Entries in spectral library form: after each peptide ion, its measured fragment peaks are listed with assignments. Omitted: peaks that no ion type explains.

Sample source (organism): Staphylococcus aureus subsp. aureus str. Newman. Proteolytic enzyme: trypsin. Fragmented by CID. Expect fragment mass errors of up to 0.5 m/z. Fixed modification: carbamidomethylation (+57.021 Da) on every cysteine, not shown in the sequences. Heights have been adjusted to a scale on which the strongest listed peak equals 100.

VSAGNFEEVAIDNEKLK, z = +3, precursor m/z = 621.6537
588.79 3 y16 3+
644.61 3 y11 2+
717.90 3 y12 2+
774.93 3 y13 2+
803.66 24 y14 2+
839.20 100 y15 2+
882.69 56 y16 2+
Assignment confidence: very strong

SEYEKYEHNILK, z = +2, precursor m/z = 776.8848
487.37 14 y4
522.91 19 y8 2+
587.36 14 y9 2+
590.77 41 b9 2+
624.47 35 y5
647.29 51 b10 2+
668.86 78 y10 2+
703.81 31 b11 2+
733.50 12 y11 2+
753.48 49 y6
754.53 25 y6 M+1
767.79 45 precursor-H2O 2+
800.45 18 b6
916.52 100 y7
917.60 12 y7 M+1
929.48 17 b7
1026.66 20 y8-H2O
1044.68 43 y8
1066.63 24 b8
1173.76 16 y9
1180.60 16 b9
1293.64 48 b10
1294.64 11 b10 M+1
1336.84 10 y10
1406.80 27 b11
Assignment confidence: very strong

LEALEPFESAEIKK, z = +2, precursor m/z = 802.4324
243.19 4 b2
314.18 7 b3
388.33 2 y3
399.25 2 a4
427.41 3 b4
525.02 7 y9 2+
528.38 4 a5
538.39 2 b5-H2O
556.33 7 b5
645.88 3 y11 2+
675.48 6 y6
676.56 2 y6 M+1
681.61 33 y12 2+
793.62 4 precursor-H2O 2+
929.65 4 b8
930.82 3 b8 M+1
951.67 2 y8
1031.68 5 y9-NH3
1048.71 100 y9
1049.69 42 y9 M+1
1159.73 2 y10-H2O
1177.72 22 y10
1178.76 8 y10 M+1
1290.80 4 y11
1329.84 2 b12
1361.91 4 y12
1362.88 3 y12 M+1
Assignment confidence: very strong

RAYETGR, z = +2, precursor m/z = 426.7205
175.16 9 y1
215.15 11 y2-NH3
316.29 5 y3-NH3
333.22 32 y3
417.57 100 precursor-H2O 2+
503.29 9 b4-NH3
520.36 50 b4
521.27 12 b4 M+1
621.50 13 b5
625.38 13 y5
678.37 22 b6
696.44 38 y6
697.48 8 y6 M+1
Assignment confidence: very strong